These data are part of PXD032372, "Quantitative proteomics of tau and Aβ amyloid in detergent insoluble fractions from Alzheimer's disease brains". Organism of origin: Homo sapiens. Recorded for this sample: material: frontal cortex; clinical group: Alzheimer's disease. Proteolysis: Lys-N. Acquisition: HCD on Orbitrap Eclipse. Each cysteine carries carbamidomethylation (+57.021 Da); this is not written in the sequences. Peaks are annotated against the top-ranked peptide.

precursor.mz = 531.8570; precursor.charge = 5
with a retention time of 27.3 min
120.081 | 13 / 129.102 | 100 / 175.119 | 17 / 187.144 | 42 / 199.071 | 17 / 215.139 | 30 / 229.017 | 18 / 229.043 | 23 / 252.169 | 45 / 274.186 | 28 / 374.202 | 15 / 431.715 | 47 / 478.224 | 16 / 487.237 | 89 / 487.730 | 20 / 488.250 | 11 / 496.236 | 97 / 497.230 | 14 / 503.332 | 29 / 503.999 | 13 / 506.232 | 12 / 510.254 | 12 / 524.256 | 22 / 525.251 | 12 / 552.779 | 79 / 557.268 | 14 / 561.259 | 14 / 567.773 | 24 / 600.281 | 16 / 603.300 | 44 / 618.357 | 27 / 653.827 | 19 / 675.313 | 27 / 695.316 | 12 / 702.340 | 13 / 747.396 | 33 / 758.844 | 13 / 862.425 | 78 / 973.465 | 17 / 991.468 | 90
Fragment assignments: 496.236 (y_8^2); 991.468 (y_8); 487.237 (y_8-H2O^2); 552.779 (y_9^2); 862.425 (y_7); 431.715 (y_7^2); 252.169 (y_4^2); 603.300 (y_10^2); 187.144 (internal TI-CO); 747.396 (y_6); 215.139 (internal TI); 503.332 (y_4); 274.186 (y_2); 618.357 (y_5); 675.313 (b_13^2); 567.773 (b_11^2); 524.256 (b_10^2); 487.730 (y_8-NH3^2); 653.827 (y_11^2); 973.465 (y_8-H2O); 175.119 (y_1); 374.202 (y_6^2); 702.340 (y_12-NH3^2)
Assignment: KSDGVKESSESTNTTIEDEDTKVR
Estimated confidence: firm, 99%
Lower-ranked matches: none in contention
Mods: none
Error: -1.2 ppm
Explained intensity: 74%
Bond coverage: 12 of 23
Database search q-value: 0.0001
Protein: Calcium/calmodulin-dependent protein kinase type II subunit alpha (CAMK2A, Q9UQM7)
Location: 323-346
Protein's organism: Homo sapiens
Precursor neutral mass: 2654.249 Da